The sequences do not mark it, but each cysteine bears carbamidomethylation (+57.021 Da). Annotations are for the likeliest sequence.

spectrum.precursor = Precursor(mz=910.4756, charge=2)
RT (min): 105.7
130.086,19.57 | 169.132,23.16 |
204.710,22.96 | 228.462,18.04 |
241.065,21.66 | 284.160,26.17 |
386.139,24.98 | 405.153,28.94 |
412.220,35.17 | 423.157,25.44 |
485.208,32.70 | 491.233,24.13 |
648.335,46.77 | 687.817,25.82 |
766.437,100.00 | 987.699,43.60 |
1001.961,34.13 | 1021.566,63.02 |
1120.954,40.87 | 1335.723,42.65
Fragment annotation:
130.086: y1-NH3
284.160: int PVS
386.139: b3
412.220: int PVSQ
485.208: b4
766.437: y15^2
1021.566: y10
1335.723: y13
ID: [Acetyl]-MDPVSQVASAGTFRALK
Chance of being right: 0.90
Other contenders: n/a
Modified residues: acetylation on the N-terminus
Elemental formula: C79H130N22O25S
Matched intensity: 49%
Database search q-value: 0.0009
Source protein: Isoform 2 of Synaptoporin (Synpr, Q8BGN8-2)
Protein's organism: Mus musculus
Residues the ladder does not order: M1-D2, S5-V7, A8-K17

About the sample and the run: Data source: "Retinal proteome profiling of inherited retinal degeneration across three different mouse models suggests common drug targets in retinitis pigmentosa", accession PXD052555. The sample analysed here came from Mus musculus. Recorded for this sample: material: retina; genotype: wild type; health: healthy; time: postnatal day 38; setting: dark rearing to postnatal day 28, then cyclic light rearing for 9 days; sex: male. Proteins were digested with trypsin. Instrument and fragmentation method: Q Exactive, HCD.